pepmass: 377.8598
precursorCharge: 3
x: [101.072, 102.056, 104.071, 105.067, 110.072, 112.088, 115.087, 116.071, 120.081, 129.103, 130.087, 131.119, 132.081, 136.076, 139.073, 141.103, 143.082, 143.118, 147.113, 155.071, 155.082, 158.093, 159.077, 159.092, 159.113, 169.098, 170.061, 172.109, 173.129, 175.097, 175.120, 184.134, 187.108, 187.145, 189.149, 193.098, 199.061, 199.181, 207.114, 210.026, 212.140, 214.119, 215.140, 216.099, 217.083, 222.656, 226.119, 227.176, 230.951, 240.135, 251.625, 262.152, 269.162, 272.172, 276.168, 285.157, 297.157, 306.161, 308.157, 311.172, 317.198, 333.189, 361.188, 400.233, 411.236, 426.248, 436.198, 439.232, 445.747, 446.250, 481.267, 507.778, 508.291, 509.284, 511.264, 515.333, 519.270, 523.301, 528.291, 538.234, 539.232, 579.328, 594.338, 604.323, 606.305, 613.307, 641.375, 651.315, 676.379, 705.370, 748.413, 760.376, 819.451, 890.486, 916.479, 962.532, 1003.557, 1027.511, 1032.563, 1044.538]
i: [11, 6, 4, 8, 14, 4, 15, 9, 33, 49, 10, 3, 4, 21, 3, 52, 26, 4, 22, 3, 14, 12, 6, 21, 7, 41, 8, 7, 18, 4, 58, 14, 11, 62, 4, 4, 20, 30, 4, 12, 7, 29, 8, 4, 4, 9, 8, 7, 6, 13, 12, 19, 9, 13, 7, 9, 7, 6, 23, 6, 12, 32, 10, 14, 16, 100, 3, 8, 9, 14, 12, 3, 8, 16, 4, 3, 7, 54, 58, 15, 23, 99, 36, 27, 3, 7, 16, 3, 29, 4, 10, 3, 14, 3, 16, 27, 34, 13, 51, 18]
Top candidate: SQRPGSWASR (probable)
Modifications: none
Calculated mass: 1130.5581 Da
Matched intensity: 14%
Protein's organism: Mus musculus
Peaks accounted for:
mz,ion
175.120,y1
262.152,y2
333.189,y3
519.270,y4
606.305,y5
760.376,y7
916.479,y8
1044.538,y9
216.099,b2
613.307,b6
158.093,y1-NH3
251.625,y4-NH3^2
1027.511,y9-NH3
101.072,Q immonium
112.088,R-NH3 immonium
159.092,W immonium

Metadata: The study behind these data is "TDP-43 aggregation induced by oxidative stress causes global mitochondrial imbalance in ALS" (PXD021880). Material from Mus musculus was analysed. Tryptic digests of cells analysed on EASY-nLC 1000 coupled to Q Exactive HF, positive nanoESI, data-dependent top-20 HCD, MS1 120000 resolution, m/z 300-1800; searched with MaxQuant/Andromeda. Protein cleavage by trypsin. Run on Q Exactive HF. The peak lists were processed by MaxQuant, which moves fragments of known charge to their 1+ m/z.